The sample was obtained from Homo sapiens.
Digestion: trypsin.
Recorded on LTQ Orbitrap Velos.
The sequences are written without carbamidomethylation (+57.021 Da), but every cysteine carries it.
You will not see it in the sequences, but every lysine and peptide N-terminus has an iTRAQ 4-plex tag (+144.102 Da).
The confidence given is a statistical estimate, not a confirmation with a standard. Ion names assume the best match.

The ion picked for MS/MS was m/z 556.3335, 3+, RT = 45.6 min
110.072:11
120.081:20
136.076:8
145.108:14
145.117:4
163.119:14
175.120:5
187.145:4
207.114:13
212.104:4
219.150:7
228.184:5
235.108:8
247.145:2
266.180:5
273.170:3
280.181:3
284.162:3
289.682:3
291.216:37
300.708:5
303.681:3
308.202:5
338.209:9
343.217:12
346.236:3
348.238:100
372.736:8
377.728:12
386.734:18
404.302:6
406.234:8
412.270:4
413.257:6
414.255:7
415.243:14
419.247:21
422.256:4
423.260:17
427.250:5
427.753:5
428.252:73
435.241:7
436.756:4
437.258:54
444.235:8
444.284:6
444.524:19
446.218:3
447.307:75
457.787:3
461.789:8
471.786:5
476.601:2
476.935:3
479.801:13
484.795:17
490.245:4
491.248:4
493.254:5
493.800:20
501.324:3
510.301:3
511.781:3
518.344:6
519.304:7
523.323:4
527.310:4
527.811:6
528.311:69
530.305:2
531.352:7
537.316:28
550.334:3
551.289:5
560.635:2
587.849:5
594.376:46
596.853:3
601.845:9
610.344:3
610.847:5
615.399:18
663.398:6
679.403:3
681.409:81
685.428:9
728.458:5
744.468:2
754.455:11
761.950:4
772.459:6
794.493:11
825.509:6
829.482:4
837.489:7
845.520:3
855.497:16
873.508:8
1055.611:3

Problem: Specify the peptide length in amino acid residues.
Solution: 13 residues.

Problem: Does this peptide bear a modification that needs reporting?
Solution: No, none to report.

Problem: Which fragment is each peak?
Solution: y1 = 291.216, y2 = 348.238, y3 = 447.307, y4 = 594.376, y5 = 681.409, y6 = 794.493, b3 = 531.352, b3^2 = 266.180, b5 = 685.428, b5^2 = 343.217, b6 = 772.459, b6^2 = 386.734, b7 = 873.508, b7^2 = 437.258, b8^2 = 493.800, b9^2 = 537.316, b10^2 = 610.847, y5-H2O = 663.398, b6-H2O = 754.455, b6-H2O^2 = 377.728, b7-H2O = 855.497, b7-H2O^2 = 428.252, b8-H2O^2 = 484.795, b9-H2O = 1055.611, b9-H2O^2 = 528.311, b10-H2O^2 = 601.845, a6 = 744.468, a7 = 845.520, precursor-H2O^3 = 550.334, SF-CO internal = 207.114, GGP internal = 212.104, FV-CO internal = 219.150, SF internal = 235.108, FV internal = 247.145, Imm-F = 120.081, cleaved tag = 145.108

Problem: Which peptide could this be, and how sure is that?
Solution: KGGPGSTLSFVGK, probability 99%

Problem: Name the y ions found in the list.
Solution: y1, y2, y3, y4, y5 and y6.

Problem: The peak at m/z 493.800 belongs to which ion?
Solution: The m/z 493.800 peak is b8^2, meaning the first 8 residues (KGGPGSTL), charge 2+.

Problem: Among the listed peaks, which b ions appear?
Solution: b3, b5, b6, b7, b8, b9 and b10.